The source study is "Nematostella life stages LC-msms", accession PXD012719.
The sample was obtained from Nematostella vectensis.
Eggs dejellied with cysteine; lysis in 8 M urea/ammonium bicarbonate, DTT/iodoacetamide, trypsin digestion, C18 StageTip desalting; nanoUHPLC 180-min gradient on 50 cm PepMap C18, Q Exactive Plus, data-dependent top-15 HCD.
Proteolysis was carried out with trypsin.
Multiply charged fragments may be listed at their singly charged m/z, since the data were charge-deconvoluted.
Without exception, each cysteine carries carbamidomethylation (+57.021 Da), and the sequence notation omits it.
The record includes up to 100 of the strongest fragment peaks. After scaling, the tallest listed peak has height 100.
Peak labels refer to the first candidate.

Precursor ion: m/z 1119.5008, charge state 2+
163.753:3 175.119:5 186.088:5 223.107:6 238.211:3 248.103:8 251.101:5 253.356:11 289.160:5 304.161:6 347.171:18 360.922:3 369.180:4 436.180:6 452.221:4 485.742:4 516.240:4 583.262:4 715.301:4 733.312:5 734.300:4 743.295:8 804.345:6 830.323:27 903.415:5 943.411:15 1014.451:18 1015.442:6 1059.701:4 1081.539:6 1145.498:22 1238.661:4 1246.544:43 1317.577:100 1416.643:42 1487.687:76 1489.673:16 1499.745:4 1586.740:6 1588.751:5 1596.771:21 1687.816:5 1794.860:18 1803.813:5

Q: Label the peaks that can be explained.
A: {"y1": 175.119, "y3": 289.160, "y4": 452.221, "y5": 583.262, "y6": 743.295, "y7": 830.323, "y8": 943.411, "y9": 1014.451, "y10": 1145.498, "y11": 1246.544, "y12": 1317.577, "y13": 1416.643, "y14": 1487.687, "y15": 1586.740, "y16": 1687.816, "b2": 251.101, "b4": 436.180, "b7-H2O": 733.312, "b7-NH3": 734.300, "b8-H2O": 804.345, "b9-H2O": 903.415, "a2": 223.107, "internal NA": 186.088}

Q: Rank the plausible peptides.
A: SYNADTVAVATMALSCMYGGR 0.99

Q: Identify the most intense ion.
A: That's y12 at m/z 1317.577, in other words the last 12 residues (ATMALSCMYGGR), charge 1+.

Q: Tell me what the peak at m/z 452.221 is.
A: Assignment for m/z 452.221: y4, i.e. the last 4 residues (YGGR), charge 1+.

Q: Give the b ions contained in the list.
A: b2 and b4.

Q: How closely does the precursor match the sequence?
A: The calculated m/z comes out at 1119.5030, for an error of -2.0 ppm.